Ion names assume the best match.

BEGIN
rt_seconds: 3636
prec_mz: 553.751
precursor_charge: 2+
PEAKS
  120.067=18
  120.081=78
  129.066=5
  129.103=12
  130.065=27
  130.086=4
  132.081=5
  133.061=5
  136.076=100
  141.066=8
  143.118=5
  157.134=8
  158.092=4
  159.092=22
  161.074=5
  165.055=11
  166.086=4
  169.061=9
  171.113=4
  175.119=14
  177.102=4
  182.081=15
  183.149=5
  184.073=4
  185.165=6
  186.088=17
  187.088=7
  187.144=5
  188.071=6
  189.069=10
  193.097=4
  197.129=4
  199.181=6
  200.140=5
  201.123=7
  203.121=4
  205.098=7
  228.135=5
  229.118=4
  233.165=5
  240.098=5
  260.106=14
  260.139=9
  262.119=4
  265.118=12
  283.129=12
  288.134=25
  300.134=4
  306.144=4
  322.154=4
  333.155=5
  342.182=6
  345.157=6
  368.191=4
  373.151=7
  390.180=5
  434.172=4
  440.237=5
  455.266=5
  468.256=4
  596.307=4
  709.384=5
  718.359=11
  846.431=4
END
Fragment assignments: 120.067 is y1 +T; 283.129 is y2 +Y; 186.088 is b2 +AN; 333.155 is b3 +F; 390.180 is b4 +G; 265.118 is y2-H2O; 169.061 is b2-NH3; 373.151 is b4-NH3; 158.092 is a2; 177.102 is int FG-CO; 205.098 is int FG; 260.139 is int TW-CO; 262.119 is int NF; 288.134 is int TW; 306.144 is int GFT; 120.081 is immonium F; 136.076 is immonium Y; 159.092 is immonium W
Candidate sequences: {"ANFGFTWYT": "near certain"}
Mods: none | Intensity explained: 53% | Backbone bonds with an ion: 5 of 8 | Taxon: Mus musculus | Observed mass: 1105.487 Da

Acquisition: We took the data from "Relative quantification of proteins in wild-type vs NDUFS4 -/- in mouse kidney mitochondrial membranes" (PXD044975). Derived from Mus musculus. The sample: material: kidney mitochondrial membranes; genotype: wild type; health: healthy; time: age 4-5 weeks. Peptides were produced with trypsin as the protease. Precursors were fragmented using HCD; instrument: Q Exactive HF.